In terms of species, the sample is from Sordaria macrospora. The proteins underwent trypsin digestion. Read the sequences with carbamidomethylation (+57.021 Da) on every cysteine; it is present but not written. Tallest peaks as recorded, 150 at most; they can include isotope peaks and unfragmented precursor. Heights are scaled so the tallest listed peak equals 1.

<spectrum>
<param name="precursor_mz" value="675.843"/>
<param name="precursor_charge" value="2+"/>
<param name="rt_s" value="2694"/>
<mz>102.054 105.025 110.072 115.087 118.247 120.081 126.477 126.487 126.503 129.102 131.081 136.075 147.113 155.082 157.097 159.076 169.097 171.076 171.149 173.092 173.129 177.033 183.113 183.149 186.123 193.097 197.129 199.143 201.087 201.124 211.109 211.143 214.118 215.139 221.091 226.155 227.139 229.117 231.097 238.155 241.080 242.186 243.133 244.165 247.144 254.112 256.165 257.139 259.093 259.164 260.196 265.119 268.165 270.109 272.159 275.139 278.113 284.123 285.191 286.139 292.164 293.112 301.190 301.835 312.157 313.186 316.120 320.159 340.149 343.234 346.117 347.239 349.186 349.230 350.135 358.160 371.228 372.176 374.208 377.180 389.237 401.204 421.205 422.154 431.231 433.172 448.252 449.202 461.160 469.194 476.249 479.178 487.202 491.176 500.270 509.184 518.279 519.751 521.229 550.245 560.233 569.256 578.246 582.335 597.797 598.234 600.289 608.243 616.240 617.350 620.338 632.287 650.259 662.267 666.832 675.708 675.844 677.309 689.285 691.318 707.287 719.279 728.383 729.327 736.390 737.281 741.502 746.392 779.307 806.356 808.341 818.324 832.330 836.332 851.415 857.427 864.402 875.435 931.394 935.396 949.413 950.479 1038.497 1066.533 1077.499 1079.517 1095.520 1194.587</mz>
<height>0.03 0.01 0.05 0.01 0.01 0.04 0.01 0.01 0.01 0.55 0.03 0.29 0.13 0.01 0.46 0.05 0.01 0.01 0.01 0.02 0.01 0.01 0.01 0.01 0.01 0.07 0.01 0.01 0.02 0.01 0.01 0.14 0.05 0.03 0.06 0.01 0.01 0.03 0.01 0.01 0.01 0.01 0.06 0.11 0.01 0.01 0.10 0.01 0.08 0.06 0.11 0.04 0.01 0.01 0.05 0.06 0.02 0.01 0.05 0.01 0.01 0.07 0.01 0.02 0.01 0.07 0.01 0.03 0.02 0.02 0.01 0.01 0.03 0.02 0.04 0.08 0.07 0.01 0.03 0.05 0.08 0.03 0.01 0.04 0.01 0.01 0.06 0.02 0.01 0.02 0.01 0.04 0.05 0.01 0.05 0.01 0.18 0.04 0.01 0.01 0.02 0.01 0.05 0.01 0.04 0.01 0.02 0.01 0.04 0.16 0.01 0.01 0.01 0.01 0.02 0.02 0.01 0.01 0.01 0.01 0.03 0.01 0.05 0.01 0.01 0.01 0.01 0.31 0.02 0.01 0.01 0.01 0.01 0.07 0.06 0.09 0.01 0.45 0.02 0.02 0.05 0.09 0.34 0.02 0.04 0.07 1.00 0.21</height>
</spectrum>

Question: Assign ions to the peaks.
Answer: 1095.520 y9, 129.102 a2, 157.097 b2, 875.435 y7, 1038.497 y8, 746.392 y6, 136.075 imm Y, 1194.587 y10, 518.279 y4, 617.350 y5, 147.113 y1, 260.196 y2, 256.165 b3, 857.427 y7-H2O, 389.237 y3, 358.160 EEV internal, 259.093 EE internal, 371.228 y3-H2O, 193.097 GY-CO internal, 293.112 YE internal, 313.186 b4, 243.133 EI internal, 448.252 a5, 221.091 GY internal, 728.383 y6-H2O, 285.191 a4, 500.270 y4-H2O, 487.202 EEVE internal, 479.178 GYEE internal, 519.751 y8++, 350.135 GYE internal, 597.797 y10++, 422.154 YEE internal, 1077.499 y9-H2O, 265.119 YE-CO internal, 320.159 VGY internal, 102.054 imm E, 215.139 EI-CO internal, 229.117 EV internal, 666.832 precursor-H2O++, 449.202 VGYE internal, 340.149 EEV-H2O internal, 238.155 b3-H2O, 241.080 EE-H2O internal, 171.149 VV-CO internal, 372.176 EEI internal, 476.249 b5, 675.844 precursor++, 199.143 VV internal, 201.124 EV-CO internal, 211.109 EV-H2O internal, 231.097 EE-CO internal, 242.186 y2-H2O

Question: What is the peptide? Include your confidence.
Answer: {"GVVGYEEVEEIK": 0.99}

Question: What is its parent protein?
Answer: DAGKc domain-containing protein (SMACR_01011, A0A8S8ZV22), residues 672 to 683.

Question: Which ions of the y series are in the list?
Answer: y1, y2, y3, y4, y5, y6, y7, y8, y9 and y10.